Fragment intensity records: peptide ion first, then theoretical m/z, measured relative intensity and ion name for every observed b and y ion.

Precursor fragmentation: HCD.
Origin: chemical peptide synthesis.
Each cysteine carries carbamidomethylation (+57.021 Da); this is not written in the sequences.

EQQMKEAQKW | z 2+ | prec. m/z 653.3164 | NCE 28
205.097 26 y1
258.108 53 b2
333.192 100 y2
386.167 37 b3
461.251 16 y3
517.208 16 b4
524.766 26 y8 2+
532.288 21 y4
551.271 53 b9 2+
588.795 26 y9 2+
645.302 37 b5
661.330 37 y5
774.345 21 b6
789.425 47 y6
845.382 32 b7
920.466 53 y7
973.441 89 b8
1048.524 63 y8
1101.536 26 b9

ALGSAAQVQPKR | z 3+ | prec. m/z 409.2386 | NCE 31
175.119 47 y1
185.128 44 b2
242.150 5 b3
303.214 4 y2
314.200 6 y5 2+
329.182 2 b4
378.230 14 y6 2+
400.267 100 y3
413.748 41 y7 2+
449.267 25 y8 2+
492.783 20 y9 2+
521.294 65 y10 2+
528.325 70 y4
577.836 3 y11 2+
627.394 99 y5
755.452 61 y6
826.489 38 y7
897.526 9 y8

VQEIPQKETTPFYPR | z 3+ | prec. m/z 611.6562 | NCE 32
175.119 7 y1
228.134 46 b2
272.172 13 y2
340.182 32 y5 2+
357.177 41 b3
435.235 14 y3
470.261 5 b4
569.798 14 y9 2+
582.303 19 y4
633.828 2 y10 2+
679.356 82 y5
682.354 100 y11 2+
738.896 10 y12 2+
780.404 17 y6
781.398 3 b13 2+
803.417 13 y13 2+
867.446 2 y14 2+
881.452 27 y7
1010.494 32 y8
1138.589 24 y9
1363.700 11 y11

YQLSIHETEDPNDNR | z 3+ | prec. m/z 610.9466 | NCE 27
289.162 13 y2
292.129 43 b2
308.146 11 y5 2+
365.659 3 y6 2+
371.698 1 b6 2+
404.189 1 y3
405.213 4 b3
436.219 2 b7 2+
486.743 1 b8 2+
518.232 4 y4
551.264 1 b9 2+
608.778 3 b10 2+
613.755 19 y10 2+
615.284 37 y5
670.297 6 y11 2+
713.813 22 y12 2+
714.326 14 b12 2+
730.311 8 y6
770.355 100 y13 2+
834.385 11 y14 2+
859.354 2 y7
960.402 9 y8
1089.444 7 y9
1216.548 3 b10
1226.503 2 y10

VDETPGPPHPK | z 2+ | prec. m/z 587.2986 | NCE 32
147.113 2 y1
215.103 25 b2
244.166 12 y2
344.145 17 b3
365.206 23 y7 2+
381.224 2 y3
415.730 5 y8 2+
445.193 10 b4
478.277 3 y4
575.330 16 y5
632.352 13 y6
729.404 100 y7
830.452 9 y8
930.432 4 b9
959.495 7 y9
1074.521 7 y10

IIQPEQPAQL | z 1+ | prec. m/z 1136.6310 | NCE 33
227.175 16 b2
260.160 22 y2
331.198 11 y3
355.234 35 b3
428.250 100 y4
452.287 2 b4
556.309 11 y5
581.329 13 b5
709.388 11 b6
782.404 38 y7
877.478 2 b8
910.463 2 y8

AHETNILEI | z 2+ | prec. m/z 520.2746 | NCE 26
132.102 26 y1
261.145 14 y2
277.122 2 b5 2+
333.664 9 b6 2+
338.146 2 b3
374.229 3 y3
390.206 10 b7 2+
439.194 2 b4
454.727 4 b8 2+
553.237 18 b5
666.321 100 b6
779.405 50 b7
908.447 40 b8

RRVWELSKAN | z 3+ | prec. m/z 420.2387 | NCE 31
133.061 57 y1
157.108 3 b2 2+
204.098 9 y2
332.193 2 y3
364.204 18 b5 2+
419.225 5 y4
420.746 17 b6 2+
464.262 30 b7 2+
528.309 100 b8 2+
532.309 5 y5
563.828 26 b9 2+
927.516 3 b7

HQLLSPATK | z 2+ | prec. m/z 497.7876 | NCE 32
147.113 39 y1
248.160 47 y2
266.125 88 b2
290.166 1 b5 2+
319.198 6 y3
338.692 3 b6 2+
374.211 2 b7 2+
379.209 22 b3
416.250 74 y4
424.735 3 b8 2+
429.258 3 y8 2+
492.293 19 b4
503.282 40 y5
579.325 36 b5
616.366 31 y6
676.378 2 b6
729.451 100 y7
747.415 31 b7
848.462 8 b8
857.509 52 y8

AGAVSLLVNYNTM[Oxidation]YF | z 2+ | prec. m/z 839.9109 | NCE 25
166.086 17 y1
200.103 26 b3
299.171 30 b4
329.150 100 y2
386.203 15 b5
476.185 32 y3
499.287 46 b6
577.233 21 y4
612.372 86 b7
691.276 19 y5
711.440 53 b8
825.483 9 b9
854.339 16 y6
968.382 55 y7
988.546 15 b10
1067.450 28 y8
1102.589 8 b11
1180.534 15 y9
1203.637 13 b12
1293.618 5 y10
1350.672 22 b13
1380.650 7 y11

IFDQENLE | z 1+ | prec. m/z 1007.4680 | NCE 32
148.060 6 y1
261.160 100 b2
375.187 9 y3
376.187 78 b3
504.245 44 b4
632.289 4 y5
633.288 62 b5
747.331 50 b6
860.415 18 b7